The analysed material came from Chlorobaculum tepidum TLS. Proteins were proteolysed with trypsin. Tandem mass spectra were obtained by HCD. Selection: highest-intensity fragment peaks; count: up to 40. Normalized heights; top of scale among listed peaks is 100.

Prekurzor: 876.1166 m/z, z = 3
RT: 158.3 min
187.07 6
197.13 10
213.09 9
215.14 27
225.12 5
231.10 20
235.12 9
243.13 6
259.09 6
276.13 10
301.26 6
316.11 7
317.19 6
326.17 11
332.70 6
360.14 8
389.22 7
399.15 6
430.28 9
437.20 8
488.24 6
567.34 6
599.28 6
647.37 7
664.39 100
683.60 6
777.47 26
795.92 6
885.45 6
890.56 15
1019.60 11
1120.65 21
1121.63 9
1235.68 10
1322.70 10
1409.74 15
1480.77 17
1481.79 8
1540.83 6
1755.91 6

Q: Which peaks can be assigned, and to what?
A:
mz,ion
317.19,y3 +AAR
430.28,y4 +L
567.34,y5 +H
664.39,y6 +P
332.70,y6++
777.47,y7 +I
890.56,y8 +I
1019.60,y9 +E
1120.65,y10 +T
1235.68,y11 +D
1322.70,y12 +S
1409.74,y13 +S
1480.77,y14 +A
1755.91,y16 +FQ
243.13,b2 +EL
647.37,y6-NH3
795.92,y15-H2O++
225.12,b2-H2O
326.17,b3-H2O
215.14,a2
187.07,internal-EG
213.09,internal-TE-H2O
231.10,internal-TE
235.12,internal-PH
259.09,internal-EE
276.13,internal-FQ
316.11,internal-EEG
360.14,internal-TEE
389.22,internal-IFQ

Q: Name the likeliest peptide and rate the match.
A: ELTEEGVIFQASSDTEIIPHLAAR (confident)

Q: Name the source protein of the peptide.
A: Amidophosphoribosyltransferase (purF, Q8KFL3), residues 122 to 145.